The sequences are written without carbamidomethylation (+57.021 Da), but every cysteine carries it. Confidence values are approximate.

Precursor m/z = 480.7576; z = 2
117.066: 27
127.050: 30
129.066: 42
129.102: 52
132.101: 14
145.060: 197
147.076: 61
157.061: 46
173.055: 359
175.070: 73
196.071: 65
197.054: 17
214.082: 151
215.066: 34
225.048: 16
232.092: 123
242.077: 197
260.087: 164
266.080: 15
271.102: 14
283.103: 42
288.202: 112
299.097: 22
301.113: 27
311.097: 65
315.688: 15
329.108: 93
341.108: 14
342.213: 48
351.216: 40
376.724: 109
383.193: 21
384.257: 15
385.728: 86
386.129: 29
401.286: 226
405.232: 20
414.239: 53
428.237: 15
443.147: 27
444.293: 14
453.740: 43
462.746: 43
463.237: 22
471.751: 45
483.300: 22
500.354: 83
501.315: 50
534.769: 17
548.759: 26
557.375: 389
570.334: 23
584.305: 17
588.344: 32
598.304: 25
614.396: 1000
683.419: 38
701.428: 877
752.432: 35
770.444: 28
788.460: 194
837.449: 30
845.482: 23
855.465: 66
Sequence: DGSSGGVIRL
Match confidence: very high
Chemical formula: C39H69N13O15
Calculated monoisotopic mass: 959.5036 Da
Mass error: -3.1 ppm
Matched intensity: 78%
Source protein: Proteasome subunit beta type-6 (PSMB6, P28072)
Position in protein: 201-210
Protein's organism: Homo sapiens
Observed mass: 959.501 Da
Order not fixed by the main ion series: none
Fragment annotation: y1 at 132.101 | a2 at 145.060 | int SS-CO at 147.076 | int SS-H2O at 157.061 | b2 at 173.055 | int SS at 175.070 | a3 at 232.092 | b3-H2O at 242.077 | b3 at 260.087 | y2 at 288.202 | b4-H2O at 329.108 | y7-H2O^2+ at 342.213 | y7^2+ at 351.216 | y3-NH3 at 384.257 | y8-H2O^2+ at 385.728 | b5-H2O at 386.129 | y3 at 401.286 | y9-H2O^2+ at 414.239 | b6-H2O at 443.147 | precursor-H2O^2+ at 471.751 | y4 at 500.354 | y5 at 557.375 | y6 at 614.396 | y7-H2O at 683.419 | y7 at 701.428 | y8-H2O at 770.444 | y8 at 788.460 | y9 at 845.482

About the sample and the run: Biological source: Homo sapiens. Fragmentation technique: HCD.